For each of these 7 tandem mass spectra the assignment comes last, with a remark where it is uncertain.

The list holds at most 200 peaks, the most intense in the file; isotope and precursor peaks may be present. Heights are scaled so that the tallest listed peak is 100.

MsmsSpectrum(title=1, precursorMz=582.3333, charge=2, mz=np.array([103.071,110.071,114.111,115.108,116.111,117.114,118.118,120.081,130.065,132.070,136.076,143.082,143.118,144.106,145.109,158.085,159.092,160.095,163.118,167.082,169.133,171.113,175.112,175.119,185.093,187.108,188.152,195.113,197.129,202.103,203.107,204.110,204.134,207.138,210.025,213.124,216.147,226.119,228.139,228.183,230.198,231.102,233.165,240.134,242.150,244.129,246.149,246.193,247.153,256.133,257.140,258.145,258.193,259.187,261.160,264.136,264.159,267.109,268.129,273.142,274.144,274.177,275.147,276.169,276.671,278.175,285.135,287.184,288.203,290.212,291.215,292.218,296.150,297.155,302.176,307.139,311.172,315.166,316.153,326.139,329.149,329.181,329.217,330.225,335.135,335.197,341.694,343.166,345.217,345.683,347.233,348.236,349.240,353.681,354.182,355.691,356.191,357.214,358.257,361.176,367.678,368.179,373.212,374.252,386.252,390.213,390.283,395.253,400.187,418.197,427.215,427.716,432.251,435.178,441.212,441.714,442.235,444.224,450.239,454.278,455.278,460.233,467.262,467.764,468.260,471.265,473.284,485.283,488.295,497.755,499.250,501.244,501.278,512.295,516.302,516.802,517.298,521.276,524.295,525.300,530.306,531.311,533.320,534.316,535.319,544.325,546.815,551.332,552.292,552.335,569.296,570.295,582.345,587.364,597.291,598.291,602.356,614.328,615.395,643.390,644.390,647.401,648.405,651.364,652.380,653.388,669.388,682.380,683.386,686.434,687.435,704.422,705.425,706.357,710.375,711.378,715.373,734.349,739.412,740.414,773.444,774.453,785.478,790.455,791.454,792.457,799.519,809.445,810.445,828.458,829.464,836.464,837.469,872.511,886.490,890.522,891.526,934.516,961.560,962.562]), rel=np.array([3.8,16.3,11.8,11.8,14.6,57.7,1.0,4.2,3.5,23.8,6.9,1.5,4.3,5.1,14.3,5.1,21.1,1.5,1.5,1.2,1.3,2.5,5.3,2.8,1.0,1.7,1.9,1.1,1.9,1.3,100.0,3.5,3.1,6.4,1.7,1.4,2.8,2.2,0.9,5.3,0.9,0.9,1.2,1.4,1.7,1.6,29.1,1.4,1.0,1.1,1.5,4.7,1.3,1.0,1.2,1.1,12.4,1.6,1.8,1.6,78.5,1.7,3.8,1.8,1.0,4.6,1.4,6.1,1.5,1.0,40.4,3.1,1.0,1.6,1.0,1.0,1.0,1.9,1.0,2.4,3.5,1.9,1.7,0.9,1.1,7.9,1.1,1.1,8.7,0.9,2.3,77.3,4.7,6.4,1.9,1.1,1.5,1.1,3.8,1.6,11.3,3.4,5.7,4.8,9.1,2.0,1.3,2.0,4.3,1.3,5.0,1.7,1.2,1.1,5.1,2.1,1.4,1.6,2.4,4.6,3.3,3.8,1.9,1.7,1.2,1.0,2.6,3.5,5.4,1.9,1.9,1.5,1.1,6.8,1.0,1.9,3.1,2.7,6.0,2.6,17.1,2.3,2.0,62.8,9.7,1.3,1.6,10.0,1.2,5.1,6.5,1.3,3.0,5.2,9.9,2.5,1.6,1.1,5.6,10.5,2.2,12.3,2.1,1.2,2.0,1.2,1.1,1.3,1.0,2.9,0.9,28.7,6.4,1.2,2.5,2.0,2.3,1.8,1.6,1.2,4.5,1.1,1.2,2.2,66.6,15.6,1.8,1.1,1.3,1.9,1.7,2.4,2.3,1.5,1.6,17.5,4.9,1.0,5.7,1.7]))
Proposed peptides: unidentified

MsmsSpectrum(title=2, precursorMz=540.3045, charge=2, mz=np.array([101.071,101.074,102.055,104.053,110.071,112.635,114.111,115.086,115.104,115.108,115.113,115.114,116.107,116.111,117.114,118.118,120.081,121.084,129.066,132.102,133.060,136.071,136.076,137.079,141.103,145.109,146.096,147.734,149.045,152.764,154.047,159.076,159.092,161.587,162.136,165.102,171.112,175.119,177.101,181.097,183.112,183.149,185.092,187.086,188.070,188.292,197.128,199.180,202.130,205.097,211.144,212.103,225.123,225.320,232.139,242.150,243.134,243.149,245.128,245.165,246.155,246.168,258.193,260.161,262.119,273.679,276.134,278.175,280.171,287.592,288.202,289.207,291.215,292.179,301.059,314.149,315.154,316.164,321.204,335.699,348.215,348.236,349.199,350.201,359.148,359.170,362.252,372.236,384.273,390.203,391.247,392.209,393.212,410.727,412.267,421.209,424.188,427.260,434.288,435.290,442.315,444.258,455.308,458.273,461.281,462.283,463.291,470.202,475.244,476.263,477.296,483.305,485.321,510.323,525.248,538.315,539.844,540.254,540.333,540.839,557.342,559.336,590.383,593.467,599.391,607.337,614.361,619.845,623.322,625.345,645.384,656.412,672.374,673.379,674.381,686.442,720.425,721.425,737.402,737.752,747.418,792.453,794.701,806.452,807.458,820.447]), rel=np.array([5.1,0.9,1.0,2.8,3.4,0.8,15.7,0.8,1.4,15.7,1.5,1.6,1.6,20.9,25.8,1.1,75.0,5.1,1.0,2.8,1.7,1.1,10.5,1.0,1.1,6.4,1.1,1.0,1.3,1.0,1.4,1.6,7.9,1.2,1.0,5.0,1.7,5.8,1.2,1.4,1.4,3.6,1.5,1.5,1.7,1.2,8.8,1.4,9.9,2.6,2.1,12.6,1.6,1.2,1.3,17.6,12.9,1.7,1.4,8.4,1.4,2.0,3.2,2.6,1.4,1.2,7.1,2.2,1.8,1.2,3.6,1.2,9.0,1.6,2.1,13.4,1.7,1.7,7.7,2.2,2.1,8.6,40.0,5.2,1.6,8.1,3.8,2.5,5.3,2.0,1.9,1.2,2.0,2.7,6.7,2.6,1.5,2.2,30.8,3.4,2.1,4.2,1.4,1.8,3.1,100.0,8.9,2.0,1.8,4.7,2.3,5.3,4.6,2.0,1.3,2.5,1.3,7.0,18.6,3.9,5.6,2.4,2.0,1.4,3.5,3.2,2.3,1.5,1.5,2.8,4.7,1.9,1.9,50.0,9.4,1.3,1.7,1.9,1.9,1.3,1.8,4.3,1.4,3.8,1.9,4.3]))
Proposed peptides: none found

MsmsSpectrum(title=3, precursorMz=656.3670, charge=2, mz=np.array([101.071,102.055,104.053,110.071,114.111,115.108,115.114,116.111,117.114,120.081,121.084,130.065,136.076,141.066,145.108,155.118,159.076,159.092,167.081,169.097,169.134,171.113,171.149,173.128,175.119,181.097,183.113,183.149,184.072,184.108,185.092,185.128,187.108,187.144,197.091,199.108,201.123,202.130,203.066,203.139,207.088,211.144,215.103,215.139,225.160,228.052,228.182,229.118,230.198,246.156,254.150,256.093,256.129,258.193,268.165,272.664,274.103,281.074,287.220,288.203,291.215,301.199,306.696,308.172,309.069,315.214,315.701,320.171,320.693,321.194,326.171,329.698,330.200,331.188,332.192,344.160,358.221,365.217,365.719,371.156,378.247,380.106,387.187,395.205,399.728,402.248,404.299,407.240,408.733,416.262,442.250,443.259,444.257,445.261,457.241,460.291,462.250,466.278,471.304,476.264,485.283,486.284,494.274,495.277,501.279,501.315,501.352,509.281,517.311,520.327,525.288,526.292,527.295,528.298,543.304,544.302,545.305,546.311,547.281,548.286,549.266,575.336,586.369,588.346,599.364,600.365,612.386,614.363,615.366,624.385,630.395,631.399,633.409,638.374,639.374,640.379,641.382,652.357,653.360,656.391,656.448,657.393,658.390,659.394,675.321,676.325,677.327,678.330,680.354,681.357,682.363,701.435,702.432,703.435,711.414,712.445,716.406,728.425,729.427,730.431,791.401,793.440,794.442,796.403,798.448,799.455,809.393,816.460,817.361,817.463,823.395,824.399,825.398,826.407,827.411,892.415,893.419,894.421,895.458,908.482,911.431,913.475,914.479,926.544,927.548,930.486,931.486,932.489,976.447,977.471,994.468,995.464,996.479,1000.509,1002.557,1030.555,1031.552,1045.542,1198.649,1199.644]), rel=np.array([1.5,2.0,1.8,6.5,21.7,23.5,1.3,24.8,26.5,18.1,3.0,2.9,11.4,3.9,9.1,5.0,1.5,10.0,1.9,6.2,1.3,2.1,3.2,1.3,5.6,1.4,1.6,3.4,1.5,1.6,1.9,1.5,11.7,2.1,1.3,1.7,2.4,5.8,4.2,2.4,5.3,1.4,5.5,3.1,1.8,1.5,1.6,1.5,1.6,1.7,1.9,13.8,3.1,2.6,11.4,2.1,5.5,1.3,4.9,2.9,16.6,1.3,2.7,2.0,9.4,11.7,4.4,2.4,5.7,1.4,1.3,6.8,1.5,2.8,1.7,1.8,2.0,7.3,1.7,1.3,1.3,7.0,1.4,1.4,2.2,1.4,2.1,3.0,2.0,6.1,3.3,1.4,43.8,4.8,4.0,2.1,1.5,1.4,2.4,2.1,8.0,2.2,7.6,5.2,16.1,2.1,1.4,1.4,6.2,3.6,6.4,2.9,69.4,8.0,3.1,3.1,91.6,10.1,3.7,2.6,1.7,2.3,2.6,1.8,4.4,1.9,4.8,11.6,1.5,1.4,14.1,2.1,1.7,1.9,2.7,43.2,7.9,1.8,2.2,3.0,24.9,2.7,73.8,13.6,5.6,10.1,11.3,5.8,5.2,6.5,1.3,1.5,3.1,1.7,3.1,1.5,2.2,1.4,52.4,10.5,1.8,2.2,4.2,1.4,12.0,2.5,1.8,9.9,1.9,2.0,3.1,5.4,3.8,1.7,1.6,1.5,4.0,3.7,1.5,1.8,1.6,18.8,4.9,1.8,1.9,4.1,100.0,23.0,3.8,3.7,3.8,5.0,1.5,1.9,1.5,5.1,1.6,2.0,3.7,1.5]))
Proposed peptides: not identified

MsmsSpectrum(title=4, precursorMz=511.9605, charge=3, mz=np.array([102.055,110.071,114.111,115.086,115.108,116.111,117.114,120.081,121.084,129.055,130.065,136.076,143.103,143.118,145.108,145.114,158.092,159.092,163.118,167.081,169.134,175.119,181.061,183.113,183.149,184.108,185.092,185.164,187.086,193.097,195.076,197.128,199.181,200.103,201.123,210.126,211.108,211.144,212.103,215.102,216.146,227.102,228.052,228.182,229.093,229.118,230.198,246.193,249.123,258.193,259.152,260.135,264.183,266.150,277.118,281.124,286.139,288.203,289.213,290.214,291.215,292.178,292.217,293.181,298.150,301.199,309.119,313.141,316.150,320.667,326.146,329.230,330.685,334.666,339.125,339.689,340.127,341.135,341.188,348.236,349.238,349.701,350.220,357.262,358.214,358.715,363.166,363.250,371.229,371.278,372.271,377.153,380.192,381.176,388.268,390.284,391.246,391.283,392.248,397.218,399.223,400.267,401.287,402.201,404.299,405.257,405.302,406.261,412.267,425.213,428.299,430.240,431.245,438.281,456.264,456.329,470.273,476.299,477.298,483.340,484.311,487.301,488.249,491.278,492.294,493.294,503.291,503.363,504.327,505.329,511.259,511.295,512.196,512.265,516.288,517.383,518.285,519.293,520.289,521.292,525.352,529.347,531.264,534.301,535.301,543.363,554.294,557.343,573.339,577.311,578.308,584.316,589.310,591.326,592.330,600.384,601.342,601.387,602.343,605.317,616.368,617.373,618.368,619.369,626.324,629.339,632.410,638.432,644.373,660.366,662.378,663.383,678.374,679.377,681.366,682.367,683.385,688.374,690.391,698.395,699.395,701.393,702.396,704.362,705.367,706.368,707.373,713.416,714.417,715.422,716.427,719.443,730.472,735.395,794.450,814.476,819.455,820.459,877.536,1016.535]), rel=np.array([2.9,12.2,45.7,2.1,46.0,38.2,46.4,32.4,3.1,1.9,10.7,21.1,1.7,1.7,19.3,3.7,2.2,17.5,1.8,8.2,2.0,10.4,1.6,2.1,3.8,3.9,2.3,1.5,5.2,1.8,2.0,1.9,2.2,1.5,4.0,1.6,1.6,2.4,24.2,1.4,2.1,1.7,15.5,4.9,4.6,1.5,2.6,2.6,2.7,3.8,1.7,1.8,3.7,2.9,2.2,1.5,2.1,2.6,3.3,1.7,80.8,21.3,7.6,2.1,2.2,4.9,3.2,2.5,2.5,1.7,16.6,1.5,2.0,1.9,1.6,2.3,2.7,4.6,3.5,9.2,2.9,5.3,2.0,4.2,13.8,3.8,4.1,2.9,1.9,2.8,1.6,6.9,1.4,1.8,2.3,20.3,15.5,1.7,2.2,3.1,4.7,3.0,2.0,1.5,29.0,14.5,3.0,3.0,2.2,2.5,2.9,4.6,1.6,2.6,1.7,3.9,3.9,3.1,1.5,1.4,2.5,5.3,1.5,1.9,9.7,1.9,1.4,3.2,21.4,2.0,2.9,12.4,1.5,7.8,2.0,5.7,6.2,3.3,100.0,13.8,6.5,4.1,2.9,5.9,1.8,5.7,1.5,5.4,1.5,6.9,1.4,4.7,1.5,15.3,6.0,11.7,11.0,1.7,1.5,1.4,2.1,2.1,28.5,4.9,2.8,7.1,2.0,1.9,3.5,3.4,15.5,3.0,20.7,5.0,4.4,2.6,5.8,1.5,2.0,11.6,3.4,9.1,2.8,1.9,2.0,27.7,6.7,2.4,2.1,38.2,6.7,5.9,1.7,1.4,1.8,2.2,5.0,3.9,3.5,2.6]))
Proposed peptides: unidentified

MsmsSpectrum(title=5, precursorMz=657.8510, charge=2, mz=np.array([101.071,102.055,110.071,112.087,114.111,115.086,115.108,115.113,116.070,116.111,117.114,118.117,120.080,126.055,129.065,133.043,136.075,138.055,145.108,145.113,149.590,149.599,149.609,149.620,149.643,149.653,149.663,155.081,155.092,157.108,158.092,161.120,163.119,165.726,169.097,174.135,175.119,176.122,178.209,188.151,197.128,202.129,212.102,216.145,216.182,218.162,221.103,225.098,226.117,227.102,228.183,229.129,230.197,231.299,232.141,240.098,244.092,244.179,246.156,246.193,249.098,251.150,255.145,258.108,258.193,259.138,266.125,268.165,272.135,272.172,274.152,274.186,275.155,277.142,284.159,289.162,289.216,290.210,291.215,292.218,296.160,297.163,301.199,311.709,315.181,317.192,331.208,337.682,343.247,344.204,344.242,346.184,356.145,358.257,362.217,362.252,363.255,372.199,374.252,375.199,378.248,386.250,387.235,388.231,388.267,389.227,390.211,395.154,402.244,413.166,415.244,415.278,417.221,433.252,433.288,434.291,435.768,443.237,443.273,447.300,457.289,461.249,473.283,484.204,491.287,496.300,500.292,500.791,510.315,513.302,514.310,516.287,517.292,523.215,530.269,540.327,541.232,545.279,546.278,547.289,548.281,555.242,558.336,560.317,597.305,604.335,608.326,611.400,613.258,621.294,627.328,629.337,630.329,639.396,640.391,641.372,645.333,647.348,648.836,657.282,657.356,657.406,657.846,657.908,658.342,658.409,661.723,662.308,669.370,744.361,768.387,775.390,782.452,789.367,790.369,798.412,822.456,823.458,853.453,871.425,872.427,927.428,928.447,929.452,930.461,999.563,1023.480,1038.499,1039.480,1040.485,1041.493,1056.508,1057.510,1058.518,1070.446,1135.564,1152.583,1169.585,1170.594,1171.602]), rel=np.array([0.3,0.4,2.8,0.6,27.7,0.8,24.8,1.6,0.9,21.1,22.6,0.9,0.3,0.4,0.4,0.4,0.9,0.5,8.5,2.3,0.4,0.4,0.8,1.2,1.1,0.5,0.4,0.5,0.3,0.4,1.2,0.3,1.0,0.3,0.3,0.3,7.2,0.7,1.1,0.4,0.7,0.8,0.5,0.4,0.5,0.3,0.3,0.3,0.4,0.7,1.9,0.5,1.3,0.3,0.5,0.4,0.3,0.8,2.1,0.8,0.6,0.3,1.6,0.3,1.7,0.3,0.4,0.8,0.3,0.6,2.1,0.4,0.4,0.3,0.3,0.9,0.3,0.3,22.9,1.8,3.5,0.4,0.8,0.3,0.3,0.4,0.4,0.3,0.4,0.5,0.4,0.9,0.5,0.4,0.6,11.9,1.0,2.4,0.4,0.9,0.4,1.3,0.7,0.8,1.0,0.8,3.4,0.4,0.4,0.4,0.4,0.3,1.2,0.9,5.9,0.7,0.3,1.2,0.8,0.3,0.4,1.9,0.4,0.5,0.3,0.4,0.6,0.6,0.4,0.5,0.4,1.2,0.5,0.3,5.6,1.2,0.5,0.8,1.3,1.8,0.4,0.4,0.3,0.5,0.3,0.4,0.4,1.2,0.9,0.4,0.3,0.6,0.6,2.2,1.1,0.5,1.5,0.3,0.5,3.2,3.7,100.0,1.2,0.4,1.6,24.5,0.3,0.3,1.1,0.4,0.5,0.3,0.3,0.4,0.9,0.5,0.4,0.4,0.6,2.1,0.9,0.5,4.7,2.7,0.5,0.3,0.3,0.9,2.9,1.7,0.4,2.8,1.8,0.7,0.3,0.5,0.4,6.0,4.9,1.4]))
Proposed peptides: unknown

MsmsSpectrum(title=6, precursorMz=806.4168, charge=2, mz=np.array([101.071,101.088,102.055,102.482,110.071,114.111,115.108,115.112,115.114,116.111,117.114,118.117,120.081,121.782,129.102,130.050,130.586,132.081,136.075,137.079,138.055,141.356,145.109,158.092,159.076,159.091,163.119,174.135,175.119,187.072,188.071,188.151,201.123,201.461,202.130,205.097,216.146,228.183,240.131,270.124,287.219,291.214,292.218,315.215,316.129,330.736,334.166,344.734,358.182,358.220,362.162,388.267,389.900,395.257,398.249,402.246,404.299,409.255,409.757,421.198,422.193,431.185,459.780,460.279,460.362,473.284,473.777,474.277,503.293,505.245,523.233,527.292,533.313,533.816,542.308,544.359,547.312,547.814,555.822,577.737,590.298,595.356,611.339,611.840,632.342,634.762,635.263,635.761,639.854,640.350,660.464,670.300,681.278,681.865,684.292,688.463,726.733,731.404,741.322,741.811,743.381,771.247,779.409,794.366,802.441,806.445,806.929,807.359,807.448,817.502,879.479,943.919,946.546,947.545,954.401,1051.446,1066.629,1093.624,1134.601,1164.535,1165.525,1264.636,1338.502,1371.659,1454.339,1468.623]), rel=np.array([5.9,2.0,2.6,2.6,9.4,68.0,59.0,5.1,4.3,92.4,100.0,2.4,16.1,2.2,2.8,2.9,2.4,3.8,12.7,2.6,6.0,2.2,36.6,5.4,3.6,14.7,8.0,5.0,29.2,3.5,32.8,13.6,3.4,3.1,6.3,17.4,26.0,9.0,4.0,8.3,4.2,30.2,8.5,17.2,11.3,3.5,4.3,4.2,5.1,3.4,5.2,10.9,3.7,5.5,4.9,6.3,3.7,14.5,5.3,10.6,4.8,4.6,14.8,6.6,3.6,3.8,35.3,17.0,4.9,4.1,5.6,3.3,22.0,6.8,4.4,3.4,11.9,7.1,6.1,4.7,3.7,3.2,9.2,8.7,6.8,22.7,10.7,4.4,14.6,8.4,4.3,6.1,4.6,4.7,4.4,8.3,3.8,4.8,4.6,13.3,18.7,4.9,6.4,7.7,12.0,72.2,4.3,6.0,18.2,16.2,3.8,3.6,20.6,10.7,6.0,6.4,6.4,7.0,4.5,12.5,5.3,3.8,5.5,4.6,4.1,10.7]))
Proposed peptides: unknown

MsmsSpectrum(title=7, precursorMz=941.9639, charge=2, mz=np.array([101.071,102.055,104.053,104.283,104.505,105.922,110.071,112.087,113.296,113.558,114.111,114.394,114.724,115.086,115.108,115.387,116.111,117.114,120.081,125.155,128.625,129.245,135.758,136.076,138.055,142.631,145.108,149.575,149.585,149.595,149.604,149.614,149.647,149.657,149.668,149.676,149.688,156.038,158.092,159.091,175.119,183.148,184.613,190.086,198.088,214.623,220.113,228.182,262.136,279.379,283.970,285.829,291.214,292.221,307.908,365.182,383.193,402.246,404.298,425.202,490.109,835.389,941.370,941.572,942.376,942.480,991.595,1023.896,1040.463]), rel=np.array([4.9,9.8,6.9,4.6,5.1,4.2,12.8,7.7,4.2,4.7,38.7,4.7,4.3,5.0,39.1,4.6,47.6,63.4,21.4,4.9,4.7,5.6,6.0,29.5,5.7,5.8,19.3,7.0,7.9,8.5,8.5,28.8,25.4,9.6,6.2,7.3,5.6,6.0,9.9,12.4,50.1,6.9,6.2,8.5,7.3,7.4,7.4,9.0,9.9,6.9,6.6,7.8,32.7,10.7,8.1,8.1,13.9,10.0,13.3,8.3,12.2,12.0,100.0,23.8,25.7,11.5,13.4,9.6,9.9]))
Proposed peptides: no reliable match

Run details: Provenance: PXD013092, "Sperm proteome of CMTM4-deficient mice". Sample origin: Mus musculus. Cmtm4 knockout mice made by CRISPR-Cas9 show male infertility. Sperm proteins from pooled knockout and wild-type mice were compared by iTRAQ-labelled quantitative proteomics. Experimental condition: material: sperm; itraq mix: Cmtm4 knockout and wild type. Proteolysis: trypsin. MS/MS acquired on Q Exactive.